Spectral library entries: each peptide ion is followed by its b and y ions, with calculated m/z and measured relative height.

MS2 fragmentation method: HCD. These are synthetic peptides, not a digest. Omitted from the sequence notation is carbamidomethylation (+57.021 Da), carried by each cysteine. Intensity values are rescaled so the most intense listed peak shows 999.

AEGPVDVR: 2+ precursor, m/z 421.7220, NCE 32
175.119 130 "y1+";
201.087 290 "b2+";
258.108 40 "b3+";
274.187 949 "y2+";
293.171 270 "y5++";
321.682 50 "y6++";
389.214 310 "y3+";
488.283 240 "y4+";
585.336 210 "y5+";
642.357 999 "y6+";
771.400 50 "y7+"

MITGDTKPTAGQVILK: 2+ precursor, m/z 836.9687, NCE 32
147.113 170 "y1+";
245.132 310 "b2+";
260.197 300 "y2+";
346.180 90 "b3+";
373.281 160 "y3+";
472.349 70 "y4+";
518.228 60 "b5+";
537.268 40 "b11++";
578.358 30 "y11++";
601.298 190 "b12++";
619.276 80 "b6+";
650.832 80 "b13++";
657.429 70 "y6+";
664.383 60 "y13++";
714.906 320 "y14++";
728.466 60 "y7+";
747.371 90 "b7+";
771.448 50 "y15++";
829.514 30 "y8+";
926.567 999 "y9+";
1054.662 130 "y10+";
1155.710 150 "y11+";
1201.588 190 "b12+";
1270.737 40 "y12+";
1300.657 180 "b13+";
1327.758 100 "y13+";
1413.741 100 "b14+";
1428.806 160 "y14+"

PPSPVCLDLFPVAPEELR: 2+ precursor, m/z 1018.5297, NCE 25
175.119 190 "y1+";
195.113 60 "b2+";
282.145 330 "b3+";
478.266 70 "b5+";
643.341 490 "y5+";
714.378 210 "y6+";
751.381 90 "b7+";
866.408 619 "b8+";
910.499 999 "y8+";
921.477 300 "y16++";
970.003 470 "y17++";
979.492 210 "b9+";
1057.568 490 "y9+";
1126.560 490 "b10+";
1170.652 639 "y10+";
1285.679 110 "y11+";
1322.681 90 "b12+";
1393.718 280 "b13+";
1558.793 100 "y13+";
1754.915 350 "y15+"

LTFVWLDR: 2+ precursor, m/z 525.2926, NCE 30
175.119 120 "y1+";
215.139 300 "b2+";
290.146 60 "y2+";
295.158 30 "y4++";
344.692 30 "y5++";
362.207 70 "b3+";
403.230 170 "y3+";
418.227 40 "y6++";
461.276 30 "b4+";
468.751 20 "y7++";
589.309 999 "y4+";
688.378 539 "y5+";
835.446 889 "y6+";
936.494 280 "y7+"

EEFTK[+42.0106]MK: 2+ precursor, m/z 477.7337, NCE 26
147.113 160 "y1+";
259.092 160 "b2+";
275.157 30 "y4++";
278.153 390 "y2+";
348.691 420 "y5++";
448.259 709 "y3+";
549.307 999 "y4+";
696.375 899 "y5+";
825.417 50 "y6+"

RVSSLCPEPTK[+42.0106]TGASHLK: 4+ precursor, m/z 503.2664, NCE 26
147.113 40 "y1+";
260.197 10 "y2+";
272.166 90 "b5++";
306.677 40 "y6++";
352.181 70 "b6++";
361.205 10 "y10+++";
430.241 200 "b4+";
436.570 150 "y12+++";
484.288 20 "y4+";
489.914 20 "y13+++";
492.777 10 "y9++";
541.304 849 "y10++";
543.325 779 "b5+";
605.825 10 "y11++";
612.346 120 "y6+";
654.351 999 "y12++";
703.356 260 "b6+";
713.394 80 "y7+";
734.367 80 "y13++";
883.500 10 "y8+";
984.547 10 "y9+";
1081.600 140 "y10+"

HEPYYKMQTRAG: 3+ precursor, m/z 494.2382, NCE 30
147.076 20 "y2+";
266.646 20 "y5++";
267.109 869 "b2+";
303.178 30 "y3+";
332.166 50 "y6++";
396.213 100 "y7++";
404.225 190 "y4+";
475.215 50 "b7++";
477.745 90 "y8++";
527.225 180 "b4+";
532.284 509 "y5+";
559.277 140 "y9++";
607.803 999 "y10++";
663.324 949 "y6+";
672.324 90 "y11++";
690.288 160 "b5+";
703.338 20 "b11++";
791.419 210 "y7+";
818.383 40 "b6+";
954.483 140 "y8+";
1117.546 40 "y9+"

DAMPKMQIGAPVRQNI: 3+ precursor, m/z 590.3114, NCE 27
132.102 60 "y1+";
187.071 100 "b2+";
246.145 10 "y2+";
318.112 80 "b3+";
363.716 410 "y6++";
399.235 20 "y7++";
401.683 30 "b7++";
458.225 20 "b8++";
486.736 70 "b9++";
522.254 20 "b10++";
530.305 20 "y4+";
629.373 20 "y5+";
677.885 20 "y12++";
726.426 999 "y6+";
762.395 30 "b14++";
791.931 80 "y14++";
797.463 60 "y7+";
802.359 130 "b7+";
819.416 40 "b15++";
854.484 190 "y8+";
915.443 20 "b8+";
967.568 20 "y9+";
972.464 50 "b9+";
1043.501 50 "b10+"

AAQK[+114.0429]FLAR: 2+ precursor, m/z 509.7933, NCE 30
143.081 300 "b2+";
175.119 380 "y1+";
246.156 450 "y2+";
271.140 170 "b3+";
359.240 310 "y3+";
438.756 330 "y6++";
474.275 420 "y7++";
506.309 999 "y4+";
513.278 100 "b4+";
660.346 70 "b5+";
748.446 929 "y5+";
773.430 90 "b6+";
876.505 509 "y6+";
947.542 40 "y7+"